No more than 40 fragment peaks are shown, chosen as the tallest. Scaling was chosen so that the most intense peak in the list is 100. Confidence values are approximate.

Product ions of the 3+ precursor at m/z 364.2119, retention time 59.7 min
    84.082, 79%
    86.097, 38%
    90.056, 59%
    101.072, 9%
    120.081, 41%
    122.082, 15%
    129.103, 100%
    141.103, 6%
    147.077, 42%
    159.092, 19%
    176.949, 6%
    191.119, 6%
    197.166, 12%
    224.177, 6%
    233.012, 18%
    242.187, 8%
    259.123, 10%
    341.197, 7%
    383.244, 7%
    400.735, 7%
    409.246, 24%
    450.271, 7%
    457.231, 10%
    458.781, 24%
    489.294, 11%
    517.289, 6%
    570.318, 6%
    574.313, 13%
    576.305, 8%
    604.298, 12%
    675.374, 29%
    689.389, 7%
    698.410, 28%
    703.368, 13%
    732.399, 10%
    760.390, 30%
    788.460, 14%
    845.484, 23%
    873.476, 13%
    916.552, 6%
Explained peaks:
90.056 → y1 +A
147.077 → y2 +G
242.187 → b2 +KL
698.410 → b6
845.484 → b7 +F
224.177 → b2-H2O
341.197 → b6-NH3²⁺
457.231 → WGGR internal
84.082 → imm(K-NH3)
86.097 → imm(L/I)
120.081 → imm(F)
159.092 → imm(W)
Candidate: KLWGGRFVGA (0.99)
PTMs: none
Elemental formula: C52H79N15O11
Calculated monoisotopic mass: 1089.6083 Da
Cleavages seen: 5 of 9
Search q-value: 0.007
Source protein: Argininosuccinate lyase (ASL, P04424)
Taxon: Homo sapiens
Observed mass: 1089.614 Da

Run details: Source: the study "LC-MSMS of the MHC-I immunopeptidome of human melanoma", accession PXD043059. The sample was prepared from Homo sapiens. Sample details: extract: MHC class I immunoprecipitated peptides. The analysis was done without digesting the sample with a protease. Acquisition was done on orbitrap.